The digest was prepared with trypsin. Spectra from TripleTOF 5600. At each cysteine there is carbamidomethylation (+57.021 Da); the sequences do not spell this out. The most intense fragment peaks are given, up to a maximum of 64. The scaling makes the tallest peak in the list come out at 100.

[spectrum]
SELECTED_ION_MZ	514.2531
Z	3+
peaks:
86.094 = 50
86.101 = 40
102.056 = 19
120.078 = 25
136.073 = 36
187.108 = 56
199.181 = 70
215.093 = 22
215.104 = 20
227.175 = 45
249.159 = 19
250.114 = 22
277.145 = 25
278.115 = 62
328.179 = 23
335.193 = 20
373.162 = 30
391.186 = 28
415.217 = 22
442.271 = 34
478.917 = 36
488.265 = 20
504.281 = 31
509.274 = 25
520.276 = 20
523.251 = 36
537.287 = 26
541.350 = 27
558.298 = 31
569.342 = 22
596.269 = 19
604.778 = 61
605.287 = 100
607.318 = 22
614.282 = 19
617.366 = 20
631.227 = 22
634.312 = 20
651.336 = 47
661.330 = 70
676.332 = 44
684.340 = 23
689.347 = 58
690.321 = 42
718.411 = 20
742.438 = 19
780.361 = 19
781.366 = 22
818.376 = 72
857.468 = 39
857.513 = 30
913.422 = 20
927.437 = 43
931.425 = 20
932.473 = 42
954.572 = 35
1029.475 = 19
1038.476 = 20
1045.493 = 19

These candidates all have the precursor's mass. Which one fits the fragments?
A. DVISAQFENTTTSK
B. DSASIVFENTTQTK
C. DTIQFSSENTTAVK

A

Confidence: 0.99
Fragment matches: 335.193 y3 +TSK | 537.287 y5 +TT | 651.336 y6 +N | 780.361 y7 +E | 927.437 y8 +F | 215.104 b2 +DV | 415.217 b4 +IS | 634.312 y6-NH3 | 1038.476 y9-NH3 | 187.108 a2 | 86.094 Imm-L/I | 102.056 Imm-E | 120.078 Imm-F